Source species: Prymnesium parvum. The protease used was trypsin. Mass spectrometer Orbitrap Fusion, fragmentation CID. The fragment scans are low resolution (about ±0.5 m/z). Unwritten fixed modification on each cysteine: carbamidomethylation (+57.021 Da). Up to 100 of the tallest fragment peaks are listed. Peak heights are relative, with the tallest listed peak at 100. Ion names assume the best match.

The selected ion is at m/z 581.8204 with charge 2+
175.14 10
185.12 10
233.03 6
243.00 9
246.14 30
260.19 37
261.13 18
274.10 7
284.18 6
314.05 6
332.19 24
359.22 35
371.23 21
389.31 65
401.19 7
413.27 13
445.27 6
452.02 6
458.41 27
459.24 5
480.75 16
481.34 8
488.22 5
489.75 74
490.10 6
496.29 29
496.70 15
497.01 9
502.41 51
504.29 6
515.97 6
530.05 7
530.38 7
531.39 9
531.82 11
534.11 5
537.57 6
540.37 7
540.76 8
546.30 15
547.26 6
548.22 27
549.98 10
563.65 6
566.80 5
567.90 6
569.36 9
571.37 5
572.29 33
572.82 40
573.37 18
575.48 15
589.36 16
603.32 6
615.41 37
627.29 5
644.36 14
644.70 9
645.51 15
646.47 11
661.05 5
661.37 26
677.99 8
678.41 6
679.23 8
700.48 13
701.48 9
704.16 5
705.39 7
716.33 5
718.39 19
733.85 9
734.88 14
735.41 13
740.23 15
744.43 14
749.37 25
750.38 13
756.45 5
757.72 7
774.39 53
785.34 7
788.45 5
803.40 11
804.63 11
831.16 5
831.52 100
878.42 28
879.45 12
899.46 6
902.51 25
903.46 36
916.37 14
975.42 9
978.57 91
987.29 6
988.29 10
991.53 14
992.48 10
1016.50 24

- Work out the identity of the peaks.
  {"y2": 260.19, "y3": 389.31, "y4": 502.41, "y5": 615.41, "y6": 744.43, "y7": 831.52, "y8": 978.57, "y8++": 489.75, "y9++": 546.30, "b2": 185.12, "b3": 332.19, "b5": 548.22, "b6": 661.37, "b7": 774.39, "b8": 903.46, "b9": 1016.50, "y3-H2O": 371.23, "b4-H2O": 401.19, "b5-H2O": 530.38, "b7-H2O": 756.45, "prec-H2O++": 572.82}

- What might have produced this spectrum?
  {"ALM[+15.9949]SELLELK": 0.99}

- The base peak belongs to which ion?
  m/z 831.52 represents y7, namely the last 7 residues (SELLELK), charge 1+.

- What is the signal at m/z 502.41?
  Identity of m/z 502.41: y4 - the last 4 residues (LELK), charge 1+.